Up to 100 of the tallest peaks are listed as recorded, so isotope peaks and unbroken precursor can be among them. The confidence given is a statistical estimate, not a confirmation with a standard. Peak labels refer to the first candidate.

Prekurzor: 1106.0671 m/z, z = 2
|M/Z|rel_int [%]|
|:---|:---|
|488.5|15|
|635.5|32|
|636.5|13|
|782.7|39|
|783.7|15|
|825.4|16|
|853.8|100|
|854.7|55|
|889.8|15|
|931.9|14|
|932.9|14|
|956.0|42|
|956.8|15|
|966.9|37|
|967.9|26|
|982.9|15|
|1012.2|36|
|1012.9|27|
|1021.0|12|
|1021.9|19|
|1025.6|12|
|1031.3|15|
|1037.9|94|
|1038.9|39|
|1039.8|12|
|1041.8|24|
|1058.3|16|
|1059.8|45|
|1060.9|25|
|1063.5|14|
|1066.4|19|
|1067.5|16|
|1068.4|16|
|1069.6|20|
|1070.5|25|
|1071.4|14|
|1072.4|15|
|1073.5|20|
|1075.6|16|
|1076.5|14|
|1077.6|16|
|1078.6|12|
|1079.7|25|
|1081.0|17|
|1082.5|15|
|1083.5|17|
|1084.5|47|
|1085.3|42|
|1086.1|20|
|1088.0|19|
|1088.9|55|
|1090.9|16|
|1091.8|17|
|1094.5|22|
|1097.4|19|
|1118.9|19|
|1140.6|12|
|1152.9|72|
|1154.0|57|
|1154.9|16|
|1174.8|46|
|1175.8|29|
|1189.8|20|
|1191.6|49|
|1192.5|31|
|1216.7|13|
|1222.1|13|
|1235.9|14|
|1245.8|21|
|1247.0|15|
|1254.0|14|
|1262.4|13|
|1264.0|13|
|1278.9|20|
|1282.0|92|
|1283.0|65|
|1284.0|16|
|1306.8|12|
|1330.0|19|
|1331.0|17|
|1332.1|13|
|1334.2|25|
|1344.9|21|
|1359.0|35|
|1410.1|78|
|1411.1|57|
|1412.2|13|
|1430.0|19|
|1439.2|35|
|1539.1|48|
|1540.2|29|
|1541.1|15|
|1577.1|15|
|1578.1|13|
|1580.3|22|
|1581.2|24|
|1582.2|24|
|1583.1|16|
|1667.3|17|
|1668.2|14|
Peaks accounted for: 488.5 [y4]; 635.5 [y5]; 636.5 [y5 iso1]; 782.7 [y6]; 783.7 [y6 iso1]; 853.8 [y7]; 854.7 [y7 iso1]; 956.0 [y16 2+]; 966.9 [y8]; 967.9 [y8 iso1]; 1012.2 [y17 2+]; 1037.9 [y9]; 1038.9 [y9 iso1]; 1041.8 [b9-H2O]; 1059.8 [b9]; 1060.9 [b9 iso1]; 1097.4 [p-H2O 2+]; 1152.9 [y10]; 1154.0 [y10 iso1]; 1174.8 [b10]; 1175.8 [b10 iso1]; 1245.8 [b11]; 1247.0 [b11 iso1]; 1264.0 [y11-H2O]; 1282.0 [y11]; 1283.0 [y11 iso1]; 1359.0 [b12]; 1410.1 [y12]; 1411.1 [y12 iso1]; 1430.0 [b13]; 1539.1 [y13]; 1540.2 [y13 iso1]; 1577.1 [b14]; 1578.1 [b14 iso1]
Assignment: STLNEQEKEDAIAFFTVIR, 99%
Mods: none | Precursor mass error: -1.0 ppm | Bonds covered: 12 of 18 | Precursor neutral mass: 2210.120 Da | Order not shown by the fragments: S1-T2, N4-Q6, T16-R19

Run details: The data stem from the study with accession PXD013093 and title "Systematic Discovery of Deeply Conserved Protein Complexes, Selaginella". Species of origin: Selaginella moellendorffii. Recorded for this sample: run type: fraction series; material: green tissue; extract: native protein extract, size exclusion chromatography; fraction: SEC fraction 23. Protein cleavage by trypsin. For these measurements the instrument was Orbitrap Fusion Lumos. MS2 resolution: low (0.5 m/z tolerance).